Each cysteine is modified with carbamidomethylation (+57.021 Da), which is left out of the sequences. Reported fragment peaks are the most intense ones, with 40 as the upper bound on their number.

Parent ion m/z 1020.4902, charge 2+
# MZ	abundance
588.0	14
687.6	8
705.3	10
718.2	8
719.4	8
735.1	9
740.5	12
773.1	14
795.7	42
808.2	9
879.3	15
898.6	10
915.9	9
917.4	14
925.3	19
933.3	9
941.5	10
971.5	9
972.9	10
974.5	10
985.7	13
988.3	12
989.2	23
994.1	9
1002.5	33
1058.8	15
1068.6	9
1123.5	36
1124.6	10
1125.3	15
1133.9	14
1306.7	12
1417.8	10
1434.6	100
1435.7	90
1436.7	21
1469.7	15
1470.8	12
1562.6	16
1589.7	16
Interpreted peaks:
  1123.5 y10
  1434.6 y13
  1562.6 y14
  941.5 y17++
  917.4 b9
  974.5 b10
  1124.6 y10 M+1
  1435.7 y13 M+1
Best hit: SAVGYQPTLGTEM(ox)GSLQER (fairly confident, 90%)
Elemental formula: C85H138N24O32S
Calculated mass: 2038.9630 Da
Precursor mass error: +1.4 ppm
Share of listed intensity explained: 39%
Bonds covered: 5 of 18
Precursor neutral mass: 2038.966 Da
Termini: one end was not made by the enzyme

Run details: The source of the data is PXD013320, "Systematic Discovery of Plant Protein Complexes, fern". The biological source of the sample is Ceratopteris richardii. Native protein complexes of fern (Ceratopteris richardii) frond extract were separated by size exclusion chromatography to profile co-fractionating proteins. Runs are consecutive fractions of a single separation, with no treatment comparison. Sample conditions: run type: fraction series; material: frond extract; extract: native extract, size exclusion chromatography. Digest: trypsin. The spectra were recorded on Orbitrap Fusion. Fragment m/z values are accurate only to about 0.5.